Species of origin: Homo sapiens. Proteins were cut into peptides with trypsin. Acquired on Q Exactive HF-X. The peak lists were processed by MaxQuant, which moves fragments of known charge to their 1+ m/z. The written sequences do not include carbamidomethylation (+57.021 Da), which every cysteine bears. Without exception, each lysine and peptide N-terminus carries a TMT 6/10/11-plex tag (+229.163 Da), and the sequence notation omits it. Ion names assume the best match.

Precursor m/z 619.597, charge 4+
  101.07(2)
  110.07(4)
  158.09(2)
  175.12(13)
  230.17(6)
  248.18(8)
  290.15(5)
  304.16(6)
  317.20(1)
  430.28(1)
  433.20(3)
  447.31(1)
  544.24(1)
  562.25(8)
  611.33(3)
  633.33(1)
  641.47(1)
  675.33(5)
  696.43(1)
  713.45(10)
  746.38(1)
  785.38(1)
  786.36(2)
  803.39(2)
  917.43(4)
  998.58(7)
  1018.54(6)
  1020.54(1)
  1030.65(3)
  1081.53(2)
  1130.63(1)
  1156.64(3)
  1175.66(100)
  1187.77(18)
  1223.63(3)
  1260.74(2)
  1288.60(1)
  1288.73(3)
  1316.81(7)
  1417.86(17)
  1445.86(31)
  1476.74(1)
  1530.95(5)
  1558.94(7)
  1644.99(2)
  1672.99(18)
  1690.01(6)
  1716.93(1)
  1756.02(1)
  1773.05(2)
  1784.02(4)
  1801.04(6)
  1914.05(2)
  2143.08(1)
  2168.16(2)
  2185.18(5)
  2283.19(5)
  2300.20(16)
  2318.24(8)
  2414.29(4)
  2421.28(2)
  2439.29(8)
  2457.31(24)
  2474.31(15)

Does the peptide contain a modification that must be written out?
No reportable modification.

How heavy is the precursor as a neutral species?
The expression (m/z − 1.00728) × 4 evaluates to 2474.359 Da.

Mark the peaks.
1445.86 (b6), 1187.77 (b4), 1672.99 (b8), 1417.86 (a6), 175.12 (y1), 562.25 (y4), 1316.81 (b5), 1558.94 (b7), 1801.04 (b9), 230.17 (intact tag), 304.16 (y2), 1530.95 (a7), 675.33 (y5), 1784.02 (b9-17), 917.43 (y7), 433.20 (y3), 1773.05 (a9), 803.39 (y6), 158.09 (y1-17), 786.36 (y6-17), 1644.99 (a8), 101.07 (Q immonium), 544.24 (y4-18), 785.38 (y6-18), 1288.60 (y10)

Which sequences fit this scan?
KKQDEEINQIEEER, 99%

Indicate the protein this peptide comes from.
SH2 domain-containing protein 4A (SH2D4A, Q9H788), residues 205 to 218.